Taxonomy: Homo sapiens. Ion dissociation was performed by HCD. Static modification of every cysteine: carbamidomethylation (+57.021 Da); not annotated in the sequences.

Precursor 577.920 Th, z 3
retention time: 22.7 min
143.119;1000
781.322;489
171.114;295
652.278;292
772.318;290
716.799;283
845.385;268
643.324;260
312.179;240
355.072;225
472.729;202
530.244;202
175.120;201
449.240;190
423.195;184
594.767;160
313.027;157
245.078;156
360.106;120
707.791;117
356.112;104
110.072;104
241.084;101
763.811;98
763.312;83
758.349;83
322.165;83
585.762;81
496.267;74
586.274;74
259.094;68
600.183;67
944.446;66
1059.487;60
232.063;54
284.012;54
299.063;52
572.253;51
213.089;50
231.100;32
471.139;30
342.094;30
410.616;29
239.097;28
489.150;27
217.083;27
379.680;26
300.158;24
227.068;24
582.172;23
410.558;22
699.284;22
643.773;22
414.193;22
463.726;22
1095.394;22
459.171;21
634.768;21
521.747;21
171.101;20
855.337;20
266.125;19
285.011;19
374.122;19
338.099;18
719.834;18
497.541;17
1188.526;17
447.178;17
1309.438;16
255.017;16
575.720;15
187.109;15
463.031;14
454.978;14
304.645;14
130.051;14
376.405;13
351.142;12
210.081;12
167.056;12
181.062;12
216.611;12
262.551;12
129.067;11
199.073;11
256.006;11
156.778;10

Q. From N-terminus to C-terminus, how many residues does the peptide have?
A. 15 residues in total.

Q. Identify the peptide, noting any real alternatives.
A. GIEEDEDVSDGHHHR 99%

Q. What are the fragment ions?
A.
- a2, 143.12
- y13(2+), 781.32
- b2, 171.11
- y11(2+), 652.28
- y13-H2O(2+), 772.32
- y12(2+), 716.80
- y7, 845.39
- y5, 643.32
- y2, 312.18
- y8(2+), 472.73
- y9(2+), 530.24
- y1, 175.12
- y3, 449.24
- y7(2+), 423.20
- y10(2+), 594.77
- int(ED), 245.08
- int(DED), 360.11
- y12-H2O(2+), 707.79
- int(EED-H2O), 356.11
- Imm-H, 110.07
- int(EE-H2O), 241.08
- y6, 758.35
- y5(2+), 322.17
- y10-H2O(2+), 585.76
- int(EE), 259.09
- y8, 944.45
- y9, 1059.49
- int(EE-CO), 231.10
- int(DED-H2O), 342.09
- int(EDED), 489.15
- int(ED-CO), 217.08
- y6(2+), 379.68
- b3, 300.16
- int(ED-H2O), 227.07
- y7-H2O(2+), 414.19
- y8-H2O(2+), 463.73
- int(EED), 374.12
- y10, 1188.53
- int(DGHH), 447.18
- int(VS), 187.11
- y3-NH3(2+), 216.61

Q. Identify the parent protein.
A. Sarcoplasmic reticulum histidine-rich calcium-binding protein (HRC, P23327), residues 277 to 291.

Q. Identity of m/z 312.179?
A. m/z 312.179 is labelled y2, which refers to the last 2 residues (HR), charge 1+.

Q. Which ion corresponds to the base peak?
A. m/z 143.119 is assigned as a2, that is, the first 2 residues (GI), charge 1+, minus CO.